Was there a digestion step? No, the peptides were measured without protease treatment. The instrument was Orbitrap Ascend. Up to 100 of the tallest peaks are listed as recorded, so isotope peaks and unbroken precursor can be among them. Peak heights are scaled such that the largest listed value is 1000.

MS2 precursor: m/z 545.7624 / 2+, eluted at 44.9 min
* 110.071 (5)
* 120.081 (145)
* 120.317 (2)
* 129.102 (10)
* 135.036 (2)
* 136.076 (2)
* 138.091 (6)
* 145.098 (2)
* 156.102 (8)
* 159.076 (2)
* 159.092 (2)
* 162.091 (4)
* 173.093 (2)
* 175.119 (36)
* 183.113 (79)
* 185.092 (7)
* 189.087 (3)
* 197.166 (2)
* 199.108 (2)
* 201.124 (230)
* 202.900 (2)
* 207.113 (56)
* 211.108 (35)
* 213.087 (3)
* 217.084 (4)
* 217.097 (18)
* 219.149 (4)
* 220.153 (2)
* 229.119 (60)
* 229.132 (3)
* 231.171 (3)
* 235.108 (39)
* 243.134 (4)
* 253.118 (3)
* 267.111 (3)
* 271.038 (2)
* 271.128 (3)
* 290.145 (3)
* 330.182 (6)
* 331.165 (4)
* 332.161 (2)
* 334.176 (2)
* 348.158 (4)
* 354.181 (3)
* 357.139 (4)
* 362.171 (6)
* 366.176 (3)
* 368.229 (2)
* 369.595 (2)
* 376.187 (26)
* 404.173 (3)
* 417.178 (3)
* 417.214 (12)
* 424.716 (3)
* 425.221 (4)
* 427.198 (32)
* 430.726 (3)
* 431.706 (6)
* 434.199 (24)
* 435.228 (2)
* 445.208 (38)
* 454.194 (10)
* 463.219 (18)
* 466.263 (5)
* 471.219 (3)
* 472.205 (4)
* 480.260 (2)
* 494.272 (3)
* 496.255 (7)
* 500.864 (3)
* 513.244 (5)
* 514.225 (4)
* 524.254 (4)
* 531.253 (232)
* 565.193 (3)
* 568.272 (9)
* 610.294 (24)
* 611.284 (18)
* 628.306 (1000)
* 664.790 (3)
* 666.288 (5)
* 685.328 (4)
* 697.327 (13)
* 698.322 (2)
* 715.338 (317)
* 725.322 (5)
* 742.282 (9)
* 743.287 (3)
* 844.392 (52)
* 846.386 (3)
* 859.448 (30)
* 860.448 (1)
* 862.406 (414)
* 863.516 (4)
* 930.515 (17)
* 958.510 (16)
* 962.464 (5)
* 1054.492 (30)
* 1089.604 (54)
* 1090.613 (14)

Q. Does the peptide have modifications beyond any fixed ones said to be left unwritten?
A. None.

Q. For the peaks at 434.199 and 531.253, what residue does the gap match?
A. The observed gap, 97.054, agrees with the residue mass of proline (P), 97.053.

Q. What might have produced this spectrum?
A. EVFSPPGSDR 99%

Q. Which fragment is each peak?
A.
175.119	y1
290.145	y2
434.199	y4
531.253	y5
628.306	y6
715.338	y7
862.406	y8
431.706	y8(2+)
229.119	b2
376.187	b3
463.219	b4
513.244	y5-H2O
514.225	y5-NH3
610.294	y6-H2O
611.284	y6-NH3
697.327	y7-H2O
844.392	y8-H2O
211.108	b2-H2O
445.208	b4-H2O
201.124	a2
185.092	internal-SP
207.113	internal-FS-CO
217.097	internal-FS-H2O
235.108	internal-FS
332.161	internal-FSP
334.176	internal-VFS
357.139	internal-PGSD
454.194	internal-PPGSD
120.081	immonium F

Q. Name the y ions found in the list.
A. y1, y2, y4, y5, y6, y7 and y8.

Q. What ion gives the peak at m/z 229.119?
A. Peak at m/z 229.119, assigned b2: the first 2 residues (EV), charge 1+.

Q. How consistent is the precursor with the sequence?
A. Error in ppm: +1.1 (calculated m/z 545.7618).

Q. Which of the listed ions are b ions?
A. b2, b3 and b4.